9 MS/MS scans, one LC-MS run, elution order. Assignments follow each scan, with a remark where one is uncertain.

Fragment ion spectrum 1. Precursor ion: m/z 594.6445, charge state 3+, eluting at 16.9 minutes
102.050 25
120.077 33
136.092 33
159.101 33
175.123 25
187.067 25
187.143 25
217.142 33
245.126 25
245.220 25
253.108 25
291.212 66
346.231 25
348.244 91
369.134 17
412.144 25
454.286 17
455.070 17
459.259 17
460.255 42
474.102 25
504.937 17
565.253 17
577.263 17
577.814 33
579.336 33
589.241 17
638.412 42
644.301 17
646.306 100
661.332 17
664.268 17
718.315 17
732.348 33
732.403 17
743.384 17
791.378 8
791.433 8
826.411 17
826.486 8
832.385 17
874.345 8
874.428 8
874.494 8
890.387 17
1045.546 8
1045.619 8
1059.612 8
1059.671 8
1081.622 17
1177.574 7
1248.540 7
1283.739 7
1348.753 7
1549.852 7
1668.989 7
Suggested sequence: not identified

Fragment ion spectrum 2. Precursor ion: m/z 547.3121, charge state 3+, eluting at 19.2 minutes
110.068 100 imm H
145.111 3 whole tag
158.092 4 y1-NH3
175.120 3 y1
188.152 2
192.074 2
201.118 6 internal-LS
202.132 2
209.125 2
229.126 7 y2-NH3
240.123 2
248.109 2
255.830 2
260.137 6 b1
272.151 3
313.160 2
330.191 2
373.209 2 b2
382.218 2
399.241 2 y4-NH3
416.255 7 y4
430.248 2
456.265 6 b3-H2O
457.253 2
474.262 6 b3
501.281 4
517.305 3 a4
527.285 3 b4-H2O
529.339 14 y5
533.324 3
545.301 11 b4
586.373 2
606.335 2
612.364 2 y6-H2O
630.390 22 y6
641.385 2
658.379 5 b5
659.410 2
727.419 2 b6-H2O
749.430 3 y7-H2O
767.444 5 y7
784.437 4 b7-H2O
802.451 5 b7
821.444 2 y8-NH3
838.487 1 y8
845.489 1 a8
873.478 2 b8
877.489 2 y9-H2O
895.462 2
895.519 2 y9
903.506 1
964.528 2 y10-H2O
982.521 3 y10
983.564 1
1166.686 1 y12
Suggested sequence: (itraq4)-DLTALSGAHTIGLAR
Confidence: 99%
Chemical formula: C68[13C]3H122N21[15N]O22
Precursor mass error: -1.8 ppm
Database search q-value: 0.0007
Stretches of unproven order: G12-A14

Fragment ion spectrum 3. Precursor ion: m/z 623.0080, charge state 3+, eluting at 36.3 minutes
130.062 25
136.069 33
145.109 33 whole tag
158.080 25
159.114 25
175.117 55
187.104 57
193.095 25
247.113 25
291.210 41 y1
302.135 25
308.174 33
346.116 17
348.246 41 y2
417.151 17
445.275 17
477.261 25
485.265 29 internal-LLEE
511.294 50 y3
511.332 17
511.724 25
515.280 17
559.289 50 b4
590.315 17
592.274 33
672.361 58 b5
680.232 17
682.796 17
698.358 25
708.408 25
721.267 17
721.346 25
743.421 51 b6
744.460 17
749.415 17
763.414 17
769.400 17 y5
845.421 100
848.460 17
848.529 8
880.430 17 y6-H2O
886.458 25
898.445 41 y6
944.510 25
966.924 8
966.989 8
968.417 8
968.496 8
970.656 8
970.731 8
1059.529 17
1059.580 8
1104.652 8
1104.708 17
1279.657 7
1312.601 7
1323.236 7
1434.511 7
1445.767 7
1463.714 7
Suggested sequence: (itraq4)-VEEGLALLEEEYGK(itraq4)
Confidence: 90%
Chemical formula: C78[13C]6H135N17[15N]2O28
Precursor mass error: +8.3 ppm
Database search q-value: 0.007
Stretches of unproven order: V1-G4

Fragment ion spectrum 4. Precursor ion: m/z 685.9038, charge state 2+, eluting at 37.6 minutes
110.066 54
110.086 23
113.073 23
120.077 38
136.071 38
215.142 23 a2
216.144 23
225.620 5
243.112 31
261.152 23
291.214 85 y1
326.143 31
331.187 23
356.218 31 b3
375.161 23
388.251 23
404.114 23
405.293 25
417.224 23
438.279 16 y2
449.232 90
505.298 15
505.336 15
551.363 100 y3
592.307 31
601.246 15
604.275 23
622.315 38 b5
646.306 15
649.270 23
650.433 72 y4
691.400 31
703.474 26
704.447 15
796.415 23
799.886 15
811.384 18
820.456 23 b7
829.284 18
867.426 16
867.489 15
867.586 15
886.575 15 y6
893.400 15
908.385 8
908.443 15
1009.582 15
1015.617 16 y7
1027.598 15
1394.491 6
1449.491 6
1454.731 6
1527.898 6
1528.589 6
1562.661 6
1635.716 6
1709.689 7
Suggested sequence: (ac)-SIIEHVVLFK(itraq4)
Confidence: 85%
Chemical formula: C63[13C]3H107N14[15N]O16
Precursor mass error: -11.7 ppm
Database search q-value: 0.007
Stretches of unproven order: S1-I3

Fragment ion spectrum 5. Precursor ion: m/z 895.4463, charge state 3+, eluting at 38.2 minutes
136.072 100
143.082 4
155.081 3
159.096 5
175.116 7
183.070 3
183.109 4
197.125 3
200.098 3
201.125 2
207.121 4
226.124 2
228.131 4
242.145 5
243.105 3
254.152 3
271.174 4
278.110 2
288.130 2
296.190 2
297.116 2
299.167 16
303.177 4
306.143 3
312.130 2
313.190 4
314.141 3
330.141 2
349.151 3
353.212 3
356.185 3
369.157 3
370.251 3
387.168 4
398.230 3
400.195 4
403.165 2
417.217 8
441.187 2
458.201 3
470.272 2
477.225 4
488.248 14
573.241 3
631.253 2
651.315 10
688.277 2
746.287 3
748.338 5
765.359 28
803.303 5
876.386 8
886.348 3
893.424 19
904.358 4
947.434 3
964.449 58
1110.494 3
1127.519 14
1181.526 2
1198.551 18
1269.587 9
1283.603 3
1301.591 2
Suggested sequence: unidentified

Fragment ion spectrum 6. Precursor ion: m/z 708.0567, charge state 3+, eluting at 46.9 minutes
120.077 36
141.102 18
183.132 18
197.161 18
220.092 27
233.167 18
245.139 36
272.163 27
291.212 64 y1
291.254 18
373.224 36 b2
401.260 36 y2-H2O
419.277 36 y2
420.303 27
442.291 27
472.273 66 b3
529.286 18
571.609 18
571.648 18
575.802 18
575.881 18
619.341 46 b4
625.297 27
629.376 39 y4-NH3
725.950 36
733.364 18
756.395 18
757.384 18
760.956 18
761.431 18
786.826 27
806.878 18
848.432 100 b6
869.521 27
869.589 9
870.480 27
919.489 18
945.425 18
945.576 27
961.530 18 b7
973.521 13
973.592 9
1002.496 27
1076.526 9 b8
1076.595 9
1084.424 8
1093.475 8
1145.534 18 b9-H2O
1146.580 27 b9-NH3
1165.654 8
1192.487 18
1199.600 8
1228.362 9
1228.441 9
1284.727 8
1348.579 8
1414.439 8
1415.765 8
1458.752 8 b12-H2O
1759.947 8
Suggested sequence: (itraq4)-EVVFNDIDSLLSQVQK(itraq4)
Confidence: 90%
Chemical formula: C89[13C]6H156N22[15N]2O30
Precursor mass error: -3.7 ppm
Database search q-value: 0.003
Stretches of unproven order: E1-V2, N5-D6, S9-V14

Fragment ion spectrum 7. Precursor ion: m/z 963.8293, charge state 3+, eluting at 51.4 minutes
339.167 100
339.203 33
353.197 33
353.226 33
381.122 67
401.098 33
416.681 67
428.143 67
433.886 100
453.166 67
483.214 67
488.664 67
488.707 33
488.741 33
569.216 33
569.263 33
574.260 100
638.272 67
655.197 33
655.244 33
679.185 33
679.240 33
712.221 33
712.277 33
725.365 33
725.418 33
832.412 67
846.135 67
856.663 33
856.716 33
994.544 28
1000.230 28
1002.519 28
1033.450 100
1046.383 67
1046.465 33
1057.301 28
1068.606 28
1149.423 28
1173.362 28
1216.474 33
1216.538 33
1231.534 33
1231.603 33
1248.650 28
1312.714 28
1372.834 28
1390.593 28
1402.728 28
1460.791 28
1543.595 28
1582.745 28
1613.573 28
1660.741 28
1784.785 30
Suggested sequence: none found

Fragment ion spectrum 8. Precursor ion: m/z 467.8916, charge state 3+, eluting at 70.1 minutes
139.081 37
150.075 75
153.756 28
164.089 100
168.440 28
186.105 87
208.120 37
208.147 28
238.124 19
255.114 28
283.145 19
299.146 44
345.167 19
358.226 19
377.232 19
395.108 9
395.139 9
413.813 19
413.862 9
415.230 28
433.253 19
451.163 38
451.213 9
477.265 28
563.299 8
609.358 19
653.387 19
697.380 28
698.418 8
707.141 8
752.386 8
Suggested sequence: no reliable match

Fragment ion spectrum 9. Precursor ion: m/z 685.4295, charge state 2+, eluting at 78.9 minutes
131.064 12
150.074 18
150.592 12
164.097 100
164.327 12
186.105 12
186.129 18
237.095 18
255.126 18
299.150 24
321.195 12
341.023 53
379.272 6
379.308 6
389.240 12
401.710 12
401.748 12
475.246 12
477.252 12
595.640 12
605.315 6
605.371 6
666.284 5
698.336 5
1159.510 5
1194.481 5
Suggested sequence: no peptide assigned

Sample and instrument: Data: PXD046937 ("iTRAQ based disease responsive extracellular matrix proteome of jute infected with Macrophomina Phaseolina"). Organism(s): Corchorus olitorius. ECM proteins extracted with CaCl2 buffer from seedlings, acetone washed, trypsin digested, iTRAQ 4-plex labelled, pooled, SCX fractionated into 8 fractions, nanoLC-MS/MS on TripleTOF 6600 in IDA mode. The sample: run type: fraction series; material: seedling extracellular matrix; extract: CaCl2-extracted cell wall proteins; itraq mix: uninfected control (114), Macrophomina phaseolina infected 24 h (115), 48 h (116), 96 h (117); fraction: SCX fraction 7. The digest was prepared with trypsin. For these measurements the instrument was TripleTOF 6600.